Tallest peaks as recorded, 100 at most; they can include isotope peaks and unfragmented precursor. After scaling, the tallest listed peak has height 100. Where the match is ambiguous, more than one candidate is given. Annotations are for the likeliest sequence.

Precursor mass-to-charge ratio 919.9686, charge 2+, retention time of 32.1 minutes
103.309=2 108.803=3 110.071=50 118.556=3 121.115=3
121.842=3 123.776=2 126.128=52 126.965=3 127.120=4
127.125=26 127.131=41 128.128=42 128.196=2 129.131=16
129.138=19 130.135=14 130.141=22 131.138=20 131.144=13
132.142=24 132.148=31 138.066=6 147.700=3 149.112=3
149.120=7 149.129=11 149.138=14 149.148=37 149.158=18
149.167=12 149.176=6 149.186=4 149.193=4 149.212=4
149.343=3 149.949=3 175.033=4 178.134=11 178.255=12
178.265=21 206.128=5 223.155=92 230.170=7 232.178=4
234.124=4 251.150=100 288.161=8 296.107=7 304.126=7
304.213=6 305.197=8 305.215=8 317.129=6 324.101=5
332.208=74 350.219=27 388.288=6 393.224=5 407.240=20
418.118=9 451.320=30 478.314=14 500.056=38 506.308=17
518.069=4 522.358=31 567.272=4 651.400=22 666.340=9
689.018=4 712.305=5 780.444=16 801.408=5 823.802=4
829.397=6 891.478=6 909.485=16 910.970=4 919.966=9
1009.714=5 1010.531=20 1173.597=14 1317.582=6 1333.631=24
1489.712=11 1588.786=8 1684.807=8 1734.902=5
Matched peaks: 110.071 (immonium H), 126.128 (reporter), 127.120 (reporter), 127.125 (reporter), 127.131 (reporter), 128.128 (reporter), 129.131 (reporter), 129.138 (reporter), 130.135 (reporter), 130.141 (reporter), 131.138 (reporter), 131.144 (reporter), 132.142 (reporter), 132.148 (reporter), 223.155 (a2), 251.150 (b2), 296.107 (C[+57.0215]Y-28 internal), 305.215 (cleaved tag), 317.129 (GVC[+57.0215] internal), 324.101 (C[+57.0215]Y internal), 332.208 (b3-18), 350.219 (b3), 407.240 (b4), 451.320 (y1), 478.314 (a5), 506.308 (b5), 522.358 (y2), 651.400 (y3), 666.340 (b6), 780.444 (y4), 801.408 (a7), 829.397 (b7), 891.478 (y5-18), 909.485 (y5), 910.970 (precursor-18^2), 919.966 (precursor^2), 1010.531 (y6), 1173.597 (y7), 1317.582 (b11), 1333.631 (y8), 1489.712 (y10), 1588.786 (y11)
Possible sequences:
  HLVGVC[+57.0215]YTEEEAK[+304.2071], 0.99
Formula: C74[13C]7H128N18[15N]2O26S; Calculated mass: 1837.9205 Da; Explained intensity: 74%; Cleavages seen: 11 of 12; Protein's organism: Mus musculus; Precursor neutral mass: 1837.923 Da; Residues the ladder does not order: H1-L2

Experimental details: Taxon: Mus musculus. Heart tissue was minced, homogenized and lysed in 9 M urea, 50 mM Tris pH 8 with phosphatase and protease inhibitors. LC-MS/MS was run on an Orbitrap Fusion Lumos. The enzyme used for digestion was trypsin. The instrument in this experiment was Orbitrap Fusion Lumos; ions were fragmented by HCD.